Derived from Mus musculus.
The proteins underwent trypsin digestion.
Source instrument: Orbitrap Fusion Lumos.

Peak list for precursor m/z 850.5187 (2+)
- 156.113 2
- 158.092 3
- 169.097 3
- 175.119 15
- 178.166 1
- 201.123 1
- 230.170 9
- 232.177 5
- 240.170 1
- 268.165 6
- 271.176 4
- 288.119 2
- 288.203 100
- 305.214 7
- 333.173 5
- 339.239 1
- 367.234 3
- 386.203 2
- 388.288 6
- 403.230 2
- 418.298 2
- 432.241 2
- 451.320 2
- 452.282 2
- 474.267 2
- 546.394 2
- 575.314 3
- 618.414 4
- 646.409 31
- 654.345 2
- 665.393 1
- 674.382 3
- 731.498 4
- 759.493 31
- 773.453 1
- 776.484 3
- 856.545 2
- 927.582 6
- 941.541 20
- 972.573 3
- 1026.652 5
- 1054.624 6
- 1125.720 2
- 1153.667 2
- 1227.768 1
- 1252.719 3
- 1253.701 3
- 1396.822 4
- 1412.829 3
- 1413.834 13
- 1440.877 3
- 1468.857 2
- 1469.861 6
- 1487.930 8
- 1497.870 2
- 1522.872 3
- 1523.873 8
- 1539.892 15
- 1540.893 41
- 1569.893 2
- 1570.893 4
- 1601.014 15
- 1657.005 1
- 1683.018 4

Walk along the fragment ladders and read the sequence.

Precursor record: m/z 850.5187 | charge 2+ | neutral mass 1699.023 Da.

y ladder as read from the C-terminus, with water plus a proton (19.018) as the base:
y1 175.119: +156.101 = R
y2 288.203: +113.084 = L/I
y3 403.230: +115.027 = D
y4 474.267: +71.037 = A
y5 575.314: +101.047 = T
y6 674.382: +99.068 = V
y7 773.453: +99.071 = V
y9 941.541: +168.088 = perhaps A + P (order unknown)
y10 1054.624: +113.083 = L/I
From the final y ion to the whole peptide (MH+): 645.41 = a gap of unknown composition

b ladder from the N-terminus, baseline proton = 1.007:
b1 418.298: +417.291 = L/I with the terminal +304.21
b ion 646.409: +228.111 = perhaps D + L/I, or E + V, or M + P (order unknown)
b ion 759.493: +113.084 = L/I
b ion 856.545: +97.052 = P
b ion 927.582: +71.037 = A
b ion 1026.652: +99.070 = V
b ion 1125.720: +99.068 = V
b ion 1412.829: +287.109 = perhaps T + W (order unknown)
Mass difference, last b ion to MH+ minus H2O: 269.19 = perhaps L/I + R (order unknown)

That gives [+304.2071]-L<gap 228.111>LPAVVTADLR; these steps do not settle the rest. Any L could be I.

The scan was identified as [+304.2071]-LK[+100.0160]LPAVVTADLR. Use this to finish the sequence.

K[+100.0160] weighs 228.111, for the gap of 228.111.
Total: 1699.020 Da calculated, 1699.023 Da from the precursor.

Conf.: strong, 90%
Ions assigned: 158.092 -> y_1-NH3 | 169.097 -> internal-PA | 175.119 -> y_1 | 201.123 -> internal-VT | 268.165 -> internal-PAV | 271.176 -> y_2-NH3 | 288.119 -> internal-TAD | 288.203 -> y_2 | 305.214 -> whole tag | 367.234 -> internal-PAVV | 386.203 -> y_3-NH3 | 403.230 -> y_3 | 418.298 -> b_1 | 474.267 -> y_4 | 575.314 -> y_5 | 618.414 -> a_2 | 646.409 -> b_2 | 674.382 -> y_6 | 731.498 -> a_3 | 759.493 -> b_3 | 773.453 -> y_7 | 856.545 -> b_4 | 927.582 -> b_5 | 941.541 -> y_9 | 1026.652 -> b_6 | 1054.624 -> y_10 | 1125.720 -> b_7 | 1412.829 -> b_10